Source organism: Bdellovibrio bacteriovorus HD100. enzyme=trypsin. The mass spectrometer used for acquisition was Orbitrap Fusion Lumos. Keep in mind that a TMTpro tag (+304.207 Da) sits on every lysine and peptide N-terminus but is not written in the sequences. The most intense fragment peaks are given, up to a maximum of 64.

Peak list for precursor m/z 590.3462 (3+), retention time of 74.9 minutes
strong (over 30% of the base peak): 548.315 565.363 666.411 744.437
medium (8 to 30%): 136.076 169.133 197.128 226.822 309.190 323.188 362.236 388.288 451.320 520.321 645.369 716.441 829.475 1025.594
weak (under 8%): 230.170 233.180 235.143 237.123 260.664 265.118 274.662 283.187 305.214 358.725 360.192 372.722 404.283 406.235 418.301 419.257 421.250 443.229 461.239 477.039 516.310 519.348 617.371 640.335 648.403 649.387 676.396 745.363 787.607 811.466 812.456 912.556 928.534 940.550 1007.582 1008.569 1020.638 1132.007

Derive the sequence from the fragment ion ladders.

The 3+ precursor ion, m/z 590.3462, has neutral mass 1768.017 Da.

y ladder, read from the C-terminal end, beginning with water plus a proton (19.018):
y1 451.320: +432.302 = K(+304.21)
y2 565.363: +114.043 = N
y3 666.411: +101.048 = T
y4 829.475: +163.064 = Y
y5 928.534: +99.059 = V
y6 1025.594: +97.060 = P
MH+ - last y ion: 743.43 = an unread stretch

With a proton (1.007) as the starting point, the b ladder from the N-terminus reads:
b1 362.236: +361.229 = G with the terminal +304.21
b2 548.315: +186.079 = W
b3 645.369: +97.054 = P
b4 744.437: +99.068 = V
b6 940.550: +196.113 = perhaps P + V (order unknown)

So the match is GWPVPVYTNK, and its mass works out to 1768.017 Da.

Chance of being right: 0.99
Explained peaks:
| m/z | ion |
|---|---|
| 136.076 | imm(Y) |
| 169.133 | int. PV-CO |
| 197.128 | int. PV |
| 237.123 | int. YT-CO |
| 265.118 | int. YT |
| 283.187 | y_2 2+ |
| 305.214 | intact tag |
| 360.192 | int. PVY |
| 362.236 | b_1 |
| 406.235 | y_4-H2O 2+ |
| 451.320 | y_1 |
| 461.239 | int. PVYT |
| 520.321 | a_2 |
| 548.315 | b_2 |
| 565.363 | y_2 |
| 617.371 | a_3 |
| 645.369 | b_3 |
| 648.403 | y_3-H2O |
| 649.387 | y_3-NH3 |
| 666.411 | y_3 |
| 716.441 | a_4 |
| 744.437 | b_4 |
| 811.466 | y_4-H2O |
| 829.475 | y_4 |
| 928.534 | y_5 |
| 940.550 | b_6 |
| 1007.582 | y_6-H2O |
| 1008.569 | y_6-NH3 |
| 1025.594 | y_6 |